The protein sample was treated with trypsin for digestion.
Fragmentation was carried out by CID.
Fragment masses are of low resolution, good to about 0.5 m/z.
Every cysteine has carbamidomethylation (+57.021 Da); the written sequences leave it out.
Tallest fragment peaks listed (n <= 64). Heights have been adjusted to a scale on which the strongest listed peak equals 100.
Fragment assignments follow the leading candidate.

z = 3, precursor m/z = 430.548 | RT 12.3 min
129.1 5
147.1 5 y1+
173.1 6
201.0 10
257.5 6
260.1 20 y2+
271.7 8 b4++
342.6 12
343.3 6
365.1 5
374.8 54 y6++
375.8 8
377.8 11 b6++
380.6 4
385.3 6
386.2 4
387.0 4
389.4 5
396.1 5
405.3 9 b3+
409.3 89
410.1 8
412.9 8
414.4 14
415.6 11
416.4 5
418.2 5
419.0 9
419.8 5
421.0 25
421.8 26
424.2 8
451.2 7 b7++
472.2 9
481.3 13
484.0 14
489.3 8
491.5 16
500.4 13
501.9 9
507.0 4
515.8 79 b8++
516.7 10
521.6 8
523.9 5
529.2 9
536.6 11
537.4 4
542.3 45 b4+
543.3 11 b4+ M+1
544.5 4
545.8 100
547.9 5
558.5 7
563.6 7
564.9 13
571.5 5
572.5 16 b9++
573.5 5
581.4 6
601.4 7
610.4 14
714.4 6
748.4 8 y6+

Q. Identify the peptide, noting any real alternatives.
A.
* RTFHPDM(ox)EIK, probability 99%

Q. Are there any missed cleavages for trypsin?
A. Missed cleavages: 1; C-terminal to R1.